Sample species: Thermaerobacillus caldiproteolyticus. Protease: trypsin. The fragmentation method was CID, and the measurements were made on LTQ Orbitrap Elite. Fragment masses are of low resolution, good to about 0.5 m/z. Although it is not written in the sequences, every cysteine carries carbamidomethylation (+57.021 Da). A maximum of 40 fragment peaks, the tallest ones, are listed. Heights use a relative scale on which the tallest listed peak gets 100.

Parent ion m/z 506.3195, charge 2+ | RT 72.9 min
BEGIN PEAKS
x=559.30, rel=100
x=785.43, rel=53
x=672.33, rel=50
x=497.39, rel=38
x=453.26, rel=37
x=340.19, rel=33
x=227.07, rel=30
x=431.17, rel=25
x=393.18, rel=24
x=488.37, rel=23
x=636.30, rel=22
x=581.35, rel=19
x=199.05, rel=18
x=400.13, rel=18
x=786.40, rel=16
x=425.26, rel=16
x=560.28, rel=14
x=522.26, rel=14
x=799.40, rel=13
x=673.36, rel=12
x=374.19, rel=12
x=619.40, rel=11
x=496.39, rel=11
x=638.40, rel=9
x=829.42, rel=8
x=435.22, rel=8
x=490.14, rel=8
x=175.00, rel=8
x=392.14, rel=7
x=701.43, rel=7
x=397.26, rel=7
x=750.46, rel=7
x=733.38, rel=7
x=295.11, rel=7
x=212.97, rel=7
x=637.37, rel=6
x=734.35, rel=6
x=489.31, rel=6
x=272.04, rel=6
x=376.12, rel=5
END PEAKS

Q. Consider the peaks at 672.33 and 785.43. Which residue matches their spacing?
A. Observed difference: 113.10. Matching residue: leucine or isoleucine (L/I). Residue mass: 113.08.

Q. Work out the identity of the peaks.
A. 175.00 [y1]; 374.19 [y4]; 431.17 [y5]; 559.30 [y7]; 672.33 [y8]; 785.43 [y9]; 393.18 [y9^2]; 227.07 [b2]; 340.19 [b3]; 453.26 [b4]; 581.35 [b6]; 638.40 [b7]; 435.22 [b4-18]; 199.05 [a2]; 425.26 [a4]; 497.39 [precursor-18^2]; 560.28 [y7 M+1]; 673.36 [y8 M+1]; 786.40 [y9 M+1]

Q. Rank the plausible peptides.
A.
#1 ILLIGAGGAAR (0.99)

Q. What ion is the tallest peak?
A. The peak at m/z 559.30 is the ion y7, which here means the last 7 residues (GAGGAAR), charge 1+.